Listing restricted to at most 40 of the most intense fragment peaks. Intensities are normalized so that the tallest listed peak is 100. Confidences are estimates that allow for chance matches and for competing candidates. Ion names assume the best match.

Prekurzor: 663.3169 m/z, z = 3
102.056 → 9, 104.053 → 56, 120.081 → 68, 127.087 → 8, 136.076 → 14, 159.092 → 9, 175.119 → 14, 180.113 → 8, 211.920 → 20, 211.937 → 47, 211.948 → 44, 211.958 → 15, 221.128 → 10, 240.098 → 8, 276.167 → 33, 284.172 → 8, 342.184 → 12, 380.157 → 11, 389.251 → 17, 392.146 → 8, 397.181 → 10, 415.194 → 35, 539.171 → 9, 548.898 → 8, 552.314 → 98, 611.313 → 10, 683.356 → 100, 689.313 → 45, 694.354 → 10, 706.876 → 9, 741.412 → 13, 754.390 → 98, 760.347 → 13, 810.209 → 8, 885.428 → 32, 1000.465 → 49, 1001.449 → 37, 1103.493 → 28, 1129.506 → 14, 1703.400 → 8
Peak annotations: 175.119 y1 +R; 276.167 y2 +T; 389.251 y3 +L; 552.314 y4 +Y; 683.356 y5 +M; 342.184 y5 2+; 754.390 y6 +A; 885.428 y7 +M; 1000.465 y8 +D; 1129.506 y9 +E; 689.313 y11 2+ +TF; 415.194 b5; 611.313 b7 +PV; 1103.493 b11; 397.181 b5-H2O; 694.354 b8-H2O; 392.146 internal FED; 102.056 immonium E; 104.053 immonium M; 120.081 immonium F; 136.076 immonium Y
Suggested sequence: AGSQAPVTFEDMAMYLTR
Confidence in the match: 99%
Formula: C86H134N22O28S2
Protein match: Zinc finger protein 436 (ZNF436, Q9C0F3)
Protein's organism: Homo sapiens
Observed mass: 1986.929 Da
Residues the ladder does not order: A1-A5, P6-V7, T8-F9

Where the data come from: organism=Homo sapiens. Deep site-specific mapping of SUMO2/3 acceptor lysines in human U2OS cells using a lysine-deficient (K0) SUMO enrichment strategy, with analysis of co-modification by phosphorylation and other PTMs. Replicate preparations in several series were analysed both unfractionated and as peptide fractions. Recorded for this sample: strain: U2OS; material: cells; method: Q Exactive HF; fraction: F5. These are HCD spectra.